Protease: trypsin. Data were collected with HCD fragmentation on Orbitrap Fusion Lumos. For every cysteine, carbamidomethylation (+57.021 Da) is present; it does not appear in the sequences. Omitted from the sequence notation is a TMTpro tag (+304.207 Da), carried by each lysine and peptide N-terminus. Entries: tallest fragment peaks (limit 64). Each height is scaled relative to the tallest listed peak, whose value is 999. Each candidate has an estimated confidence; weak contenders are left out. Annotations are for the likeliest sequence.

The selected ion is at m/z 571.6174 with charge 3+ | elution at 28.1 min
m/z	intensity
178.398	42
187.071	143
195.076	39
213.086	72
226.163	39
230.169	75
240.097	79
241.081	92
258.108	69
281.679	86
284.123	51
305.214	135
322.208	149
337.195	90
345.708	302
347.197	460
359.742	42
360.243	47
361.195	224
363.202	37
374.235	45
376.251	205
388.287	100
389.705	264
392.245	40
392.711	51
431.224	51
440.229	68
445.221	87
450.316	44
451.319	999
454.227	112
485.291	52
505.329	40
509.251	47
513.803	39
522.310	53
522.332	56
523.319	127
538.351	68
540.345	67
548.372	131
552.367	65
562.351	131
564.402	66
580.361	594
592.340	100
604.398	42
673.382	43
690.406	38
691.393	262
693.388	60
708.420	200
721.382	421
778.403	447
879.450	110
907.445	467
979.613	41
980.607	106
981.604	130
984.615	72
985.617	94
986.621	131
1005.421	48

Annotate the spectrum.
  451.319 y1 +K
  226.163 y1++
  580.361 y2 +E
  708.420 y3 +Q
  376.251 b1 +A
  523.319 b2 +F
  1005.421 b6
  562.351 y2-H2O
  281.679 y2-H2O++
  690.406 y3-H2O
  691.393 y3-NH3
  345.708 y3-H2O++
  592.340 b3-H3PO4
  721.382 b4-H3PO4
  778.403 b5-H3PO4
  907.445 b6-H3PO4
  187.071 internal-EG
  240.097 internal-EQ-H2O
  258.108 internal-EQ
  305.214 whole tag

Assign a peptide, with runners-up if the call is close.
AFS(+79.97)EGEQEK
Match confidence: 0.99